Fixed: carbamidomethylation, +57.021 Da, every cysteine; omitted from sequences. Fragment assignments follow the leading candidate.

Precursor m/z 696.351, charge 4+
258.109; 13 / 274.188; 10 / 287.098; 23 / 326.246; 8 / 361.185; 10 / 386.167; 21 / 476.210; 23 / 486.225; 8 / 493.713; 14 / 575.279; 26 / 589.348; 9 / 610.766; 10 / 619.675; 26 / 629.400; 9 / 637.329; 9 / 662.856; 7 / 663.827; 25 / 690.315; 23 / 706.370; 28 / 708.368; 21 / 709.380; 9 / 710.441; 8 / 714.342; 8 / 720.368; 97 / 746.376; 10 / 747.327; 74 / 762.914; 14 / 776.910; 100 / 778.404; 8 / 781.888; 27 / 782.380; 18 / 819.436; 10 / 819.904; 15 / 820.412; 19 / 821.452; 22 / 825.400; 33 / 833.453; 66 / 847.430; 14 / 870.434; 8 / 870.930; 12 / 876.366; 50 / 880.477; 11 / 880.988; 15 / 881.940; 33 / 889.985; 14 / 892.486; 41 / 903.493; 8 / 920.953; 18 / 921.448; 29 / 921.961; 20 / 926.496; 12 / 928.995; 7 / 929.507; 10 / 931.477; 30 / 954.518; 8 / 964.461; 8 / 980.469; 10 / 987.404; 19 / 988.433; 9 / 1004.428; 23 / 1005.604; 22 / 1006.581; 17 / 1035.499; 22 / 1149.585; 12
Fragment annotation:
mz,ion
361.185,y3 +DAR
476.210,y4 +D
575.279,y5 +V
747.327,y7 +GD
876.366,y8 +E
1004.428,y9 +Q
486.225,b5
825.400,b8 +PEL
663.827,b13^2+
720.368,b14^2+ +L
776.910,b15^2+ +I
833.453,b16^2+ +L
987.404,y9-NH3
493.713,y9-H2O^2+
880.988,b17-H2O^2+
258.109,internal-QE
Match: LDAADPELHHAVGLILLQEGDVDDAR
Estimated probability: 90%
Alternative assignments: -
PTMs: none; Elemental formula: C120H192N34O42; Monoisotopic mass: 2781.3933 Da; Matched intensity: 44%; Cleavages seen: 12 of 25; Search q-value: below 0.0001; Protein: Adventurous gliding motility protein AglT (aglT, Q1D2U6); Position in protein: 225-250; Observed mass: 2781.375 Da
Probably mixed in: NGDVIAIATFDVR (2+, m/z 695.86): y2 274.188, b3 287.098, b4 386.167, y5 637.329, y6 708.368, y7 821.452, y8 892.486

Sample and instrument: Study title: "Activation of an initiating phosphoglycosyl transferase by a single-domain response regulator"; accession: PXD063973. The sample originates from Myxococcus xanthus DK 1622. Recorded for this sample: strain: DK1622 background; material: cells. Protease: trypsin. Precursors were fragmented using HCD; instrument: Orbitrap Exploris 480.